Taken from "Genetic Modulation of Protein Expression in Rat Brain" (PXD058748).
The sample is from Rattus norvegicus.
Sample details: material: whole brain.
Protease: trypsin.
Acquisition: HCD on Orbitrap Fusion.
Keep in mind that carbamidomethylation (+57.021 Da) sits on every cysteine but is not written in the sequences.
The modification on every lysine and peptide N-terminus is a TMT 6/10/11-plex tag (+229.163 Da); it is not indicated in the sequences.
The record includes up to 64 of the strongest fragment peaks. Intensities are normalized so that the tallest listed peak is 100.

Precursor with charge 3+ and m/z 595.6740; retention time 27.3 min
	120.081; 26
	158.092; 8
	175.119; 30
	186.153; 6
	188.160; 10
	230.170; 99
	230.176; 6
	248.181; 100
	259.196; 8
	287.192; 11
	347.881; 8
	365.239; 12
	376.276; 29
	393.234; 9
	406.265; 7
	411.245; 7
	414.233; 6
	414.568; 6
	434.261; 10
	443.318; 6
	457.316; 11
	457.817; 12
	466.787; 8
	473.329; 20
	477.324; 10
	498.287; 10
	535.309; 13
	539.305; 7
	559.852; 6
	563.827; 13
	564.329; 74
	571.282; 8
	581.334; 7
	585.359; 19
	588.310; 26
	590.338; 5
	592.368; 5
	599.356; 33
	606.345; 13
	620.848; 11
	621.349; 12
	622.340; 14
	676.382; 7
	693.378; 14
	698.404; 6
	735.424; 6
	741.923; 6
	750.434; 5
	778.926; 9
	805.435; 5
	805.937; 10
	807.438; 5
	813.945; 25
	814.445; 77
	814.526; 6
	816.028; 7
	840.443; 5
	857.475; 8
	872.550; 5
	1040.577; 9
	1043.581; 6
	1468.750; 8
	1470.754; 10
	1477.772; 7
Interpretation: GFTASFKPTSQR
ID confidence: almost certain, 99%
PTMs: only the fixed ones; Calculated mass: 1783.9987 Da; Matched intensity: 35%; Bonds covered: 10 of 11; Protein: Zinc finger protein 280D (Zfp280d, A0ABK0LVH6); Taxon: Rattus norvegicus; Residues the ladder does not order: P8-T9
Matched peaks: 230.17: whole tag, 599.36: b7^2, 175.12: y1, 120.08: imm F, 588.31: y5, 693.38: b5, 535.31: b3, 606.35: b4, 287.19: b1, 434.26: b2, 259.20: a1, 158.09: y1-17, 571.28: y5-17, 406.27: a2, 676.38: y10^2, 581.33: y8-18^2, 741.92: b10^2, 698.40: b9^2, 840.44: b6, 592.37: int. SFK, 590.34: y8^2